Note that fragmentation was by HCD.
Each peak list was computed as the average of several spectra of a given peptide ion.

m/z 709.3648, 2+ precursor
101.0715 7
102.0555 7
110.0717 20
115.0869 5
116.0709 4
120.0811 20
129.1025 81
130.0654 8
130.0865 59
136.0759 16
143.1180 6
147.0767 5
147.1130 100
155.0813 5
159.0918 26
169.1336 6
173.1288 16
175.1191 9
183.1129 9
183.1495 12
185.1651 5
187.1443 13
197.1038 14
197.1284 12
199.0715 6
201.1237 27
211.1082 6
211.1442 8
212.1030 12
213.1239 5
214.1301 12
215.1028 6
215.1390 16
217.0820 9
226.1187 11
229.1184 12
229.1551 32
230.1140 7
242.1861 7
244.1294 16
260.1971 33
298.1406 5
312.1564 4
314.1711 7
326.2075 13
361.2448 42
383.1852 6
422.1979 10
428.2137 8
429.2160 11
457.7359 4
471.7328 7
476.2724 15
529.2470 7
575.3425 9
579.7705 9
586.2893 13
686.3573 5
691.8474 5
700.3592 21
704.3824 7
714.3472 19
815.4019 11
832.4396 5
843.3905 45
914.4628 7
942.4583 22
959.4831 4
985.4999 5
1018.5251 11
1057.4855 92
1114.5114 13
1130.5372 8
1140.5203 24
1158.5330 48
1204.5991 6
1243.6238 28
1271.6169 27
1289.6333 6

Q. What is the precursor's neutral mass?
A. M = (m/z − 1.00728) × 2 = 1416.715 Da.

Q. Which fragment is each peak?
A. 147.1130 = y1 +K, 260.1971 = y2 +L, 361.2448 = y3 +T, 476.2724 = y4 +D, 575.3425 = y5 +V, 704.3824 = y6 +E, 832.4396 = y7 +Q, 1018.5251 = y8 +W, 1204.5991 = y9 +W, 214.1301 = b2 +GR, 586.2893 = b4 +WW, 714.3472 = b5 +Q, 843.3905 = b6 +E, 422.1979 = b6 2+, 942.4583 = b7 +V, 471.7328 = b7 2+, 1057.4855 = b8 +D, 529.2470 = b8 2+, 1158.5330 = b9 +T, 579.7705 = b9 2+, 1271.6169 = b10 +L, 129.1025 = y1-H2O, 130.0865 = y1-NH3, 242.1861 = y2-H2O, 197.1038 = b2-NH3, 383.1852 = b3-NH3, 1140.5203 = b9-H2O, 686.3573 = a5, 815.4019 = a6, 914.4628 = a7, 1130.5372 = a9, 1243.6238 = a10, 700.3592 = prec-H2O 2+, 187.1443 = TL-CO internal, 197.1284 = TL-H2O internal, 199.0715 = DT-H2O internal, 201.1237 = EV-CO internal, 211.1082 = EV-H2O internal, 215.1028 = VD internal, 215.1390 = TL internal, 217.0820 = DT internal, 229.1184 = EV internal, 101.0715 = imm(Q), 102.0555 = imm(E), 159.0918 = imm(W)

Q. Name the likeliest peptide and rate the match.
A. GRWWQEVDTLK
Reliability: firm

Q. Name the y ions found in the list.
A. y1, y2, y3, y4, y5, y6, y7, y8 and y9.

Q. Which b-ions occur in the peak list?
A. b2, b4, b5, b6, b7, b8, b9 and b10.